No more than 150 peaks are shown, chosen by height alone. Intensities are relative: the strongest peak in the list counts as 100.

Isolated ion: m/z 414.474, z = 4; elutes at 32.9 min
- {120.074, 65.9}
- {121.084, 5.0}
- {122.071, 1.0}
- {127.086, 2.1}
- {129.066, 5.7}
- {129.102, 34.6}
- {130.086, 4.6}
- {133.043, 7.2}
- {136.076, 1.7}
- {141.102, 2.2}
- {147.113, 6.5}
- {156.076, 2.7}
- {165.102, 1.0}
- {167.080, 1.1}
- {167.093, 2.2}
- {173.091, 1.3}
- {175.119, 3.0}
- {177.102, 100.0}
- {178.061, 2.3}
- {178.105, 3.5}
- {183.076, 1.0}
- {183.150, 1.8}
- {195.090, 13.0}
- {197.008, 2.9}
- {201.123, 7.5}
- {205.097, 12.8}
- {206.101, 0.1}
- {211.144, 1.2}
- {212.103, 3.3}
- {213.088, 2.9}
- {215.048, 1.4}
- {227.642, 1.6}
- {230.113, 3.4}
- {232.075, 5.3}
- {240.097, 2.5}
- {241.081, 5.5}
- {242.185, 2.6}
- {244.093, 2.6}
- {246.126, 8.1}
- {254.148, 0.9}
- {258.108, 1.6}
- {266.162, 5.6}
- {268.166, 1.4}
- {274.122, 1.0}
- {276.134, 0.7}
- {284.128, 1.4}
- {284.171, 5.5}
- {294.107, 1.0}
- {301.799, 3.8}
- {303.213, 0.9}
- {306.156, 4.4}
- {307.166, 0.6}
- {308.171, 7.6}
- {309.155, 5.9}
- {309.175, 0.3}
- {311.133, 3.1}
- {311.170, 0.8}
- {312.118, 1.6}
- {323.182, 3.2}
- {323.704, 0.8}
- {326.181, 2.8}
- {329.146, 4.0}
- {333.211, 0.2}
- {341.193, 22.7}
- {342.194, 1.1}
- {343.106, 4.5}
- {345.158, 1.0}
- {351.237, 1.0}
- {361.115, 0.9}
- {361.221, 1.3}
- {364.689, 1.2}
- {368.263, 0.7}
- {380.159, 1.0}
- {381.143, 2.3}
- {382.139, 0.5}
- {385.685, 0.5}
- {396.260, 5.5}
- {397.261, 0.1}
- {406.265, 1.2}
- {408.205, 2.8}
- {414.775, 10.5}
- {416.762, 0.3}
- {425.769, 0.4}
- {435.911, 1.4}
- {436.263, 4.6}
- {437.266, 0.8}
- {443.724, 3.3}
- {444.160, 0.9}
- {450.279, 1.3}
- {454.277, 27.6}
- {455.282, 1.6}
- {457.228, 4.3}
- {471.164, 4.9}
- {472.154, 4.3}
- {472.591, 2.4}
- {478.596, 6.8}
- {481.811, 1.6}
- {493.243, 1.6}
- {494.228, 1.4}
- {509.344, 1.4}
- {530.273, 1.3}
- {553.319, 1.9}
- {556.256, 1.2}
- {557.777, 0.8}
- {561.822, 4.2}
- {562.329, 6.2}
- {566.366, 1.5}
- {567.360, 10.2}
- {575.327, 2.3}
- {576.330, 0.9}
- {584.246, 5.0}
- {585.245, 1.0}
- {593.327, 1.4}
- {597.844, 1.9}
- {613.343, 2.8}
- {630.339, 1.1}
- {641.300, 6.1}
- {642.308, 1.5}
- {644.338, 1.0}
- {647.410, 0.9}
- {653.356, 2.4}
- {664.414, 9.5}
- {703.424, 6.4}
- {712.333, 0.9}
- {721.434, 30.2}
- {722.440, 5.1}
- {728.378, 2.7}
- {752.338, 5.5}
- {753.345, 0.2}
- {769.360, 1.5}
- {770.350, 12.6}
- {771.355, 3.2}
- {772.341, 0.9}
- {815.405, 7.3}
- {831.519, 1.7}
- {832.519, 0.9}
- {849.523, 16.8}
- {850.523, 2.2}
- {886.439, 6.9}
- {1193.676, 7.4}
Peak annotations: 147.11 is y1; 284.17 is y2; 341.19 is y3; 454.28 is y4; 227.64 is y4++; 567.36 is y5; 664.41 is y6; 721.43 is y7; 361.22 is y7++; 849.52 is y8; 481.81 is y9++; 561.82 is y10++; 1193.68 is y11; 205.10 is b2; 129.10 is y1-H2O; 130.09 is y1-NH3; 266.16 is y2-H2O; 323.18 is y3-H2O; 436.26 is y4-H2O; 653.36 is y12-NH3++; 177.10 is a2; 183.15 is int PL-CO; 211.14 is int PL; 230.11 is int QE-CO; 232.08 is int AC(+57.02); 240.10 is int QE-H2O; 242.19 is int IK; 246.13 is int C(+57.02)I-CO; 258.11 is int QE; 268.17 is int GPL; 274.12 is int C(+57.02)I; 276.13 is int FQ; 308.17 is int LGH; 311.13 is int QEA-H2O; 329.15 is int QEA; 343.11 is int EAC(+57.02)-H2O; 345.16 is int AC(+57.02)I; 361.12 is int EAC(+57.02); 396.26 is int IKGP; 133.04 is imm. C(cam); 178.11 is a2 isotope; 206.10 is b2 isotope; 309.18 is int LGH isotope; 342.19 is y3 isotope; 397.26 is int IKGP isotope; 437.27 is y4-H2O isotope; 455.28 is y4 isotope; 722.44 is y7 isotope; 850.52 is y8 isotope
Sequence: GFQEAC(+57.02)IKGPLLGHK (confidence 99%)
Probably mixed in: GADLASDYFKR (3+, m/z 414.87): 129.07 is b2; 175.12 is y1; 244.09 is b3; 303.21 is y2; 450.28 is y3; 613.34 is y4; 815.41 is y6; 886.44 is y7

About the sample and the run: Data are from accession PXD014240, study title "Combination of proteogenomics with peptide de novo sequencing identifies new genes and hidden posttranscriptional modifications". The biological material was derived from Sordaria macrospora. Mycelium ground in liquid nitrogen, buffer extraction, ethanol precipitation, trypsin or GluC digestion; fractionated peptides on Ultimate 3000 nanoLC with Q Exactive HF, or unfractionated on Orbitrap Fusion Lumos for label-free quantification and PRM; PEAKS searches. Conditions of this sample: strain: R19027 (wild type); genotype: wild type; genome: PRJNA391581; material: mycelium; time: 7 days; medium: BMM liquid medium; method: trypsin digestion, pH 8. The digesting enzyme was trypsin.